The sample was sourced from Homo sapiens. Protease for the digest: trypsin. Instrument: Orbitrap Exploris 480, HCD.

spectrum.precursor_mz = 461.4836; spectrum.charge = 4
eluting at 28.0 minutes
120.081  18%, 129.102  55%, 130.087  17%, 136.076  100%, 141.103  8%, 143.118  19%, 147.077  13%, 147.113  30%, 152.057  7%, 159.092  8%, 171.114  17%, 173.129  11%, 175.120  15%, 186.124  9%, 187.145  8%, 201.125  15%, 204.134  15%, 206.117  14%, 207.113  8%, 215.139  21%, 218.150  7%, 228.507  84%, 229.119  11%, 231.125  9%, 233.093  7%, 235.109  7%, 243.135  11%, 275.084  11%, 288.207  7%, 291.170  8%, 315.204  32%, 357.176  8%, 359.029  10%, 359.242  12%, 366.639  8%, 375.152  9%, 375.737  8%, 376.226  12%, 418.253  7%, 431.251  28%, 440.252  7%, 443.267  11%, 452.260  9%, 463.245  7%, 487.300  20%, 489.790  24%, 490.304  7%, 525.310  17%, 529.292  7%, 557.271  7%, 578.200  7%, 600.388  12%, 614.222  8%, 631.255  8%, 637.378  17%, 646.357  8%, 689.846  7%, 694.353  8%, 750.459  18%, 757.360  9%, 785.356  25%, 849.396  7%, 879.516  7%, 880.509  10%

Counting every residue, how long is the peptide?
Number of residues: 16.

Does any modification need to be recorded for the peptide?
Yes. Mods: carbamidomethylation on C4.

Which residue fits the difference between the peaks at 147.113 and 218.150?
The step is 71.037; alanine (A) has residue mass 71.037 and matches it.

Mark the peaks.
147.113 -> y1, 218.150 -> y2, 315.204 -> y3, 452.260 -> y4, 637.378 -> y6, 750.459 -> y7, 375.737 -> y7^2, 879.516 -> y8, 440.252 -> y8^2, 489.790 -> y9^2, 525.310 -> y10^2, 243.135 -> b2, 357.176 -> b3, 631.255 -> b5, 129.102 -> y1-H2O, 130.087 -> y1-NH3, 201.125 -> y2-NH3, 431.251 -> y8-H2O^2, 614.222 -> b5-NH3, 215.139 -> a2, 143.118 -> int(AV-CO), 171.114 -> int(AV), 186.124 -> int(GK), 207.113 -> int(YA-CO), 229.119 -> int(VE), 235.109 -> int(YA), 136.076 -> imm. Y

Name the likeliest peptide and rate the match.
1. LENC(cam)NYAVELGKHPAK [0.99]

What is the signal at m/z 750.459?
m/z 750.459 is assigned as y7, that is, the last 7 residues (LGKHPAK), charge 1+.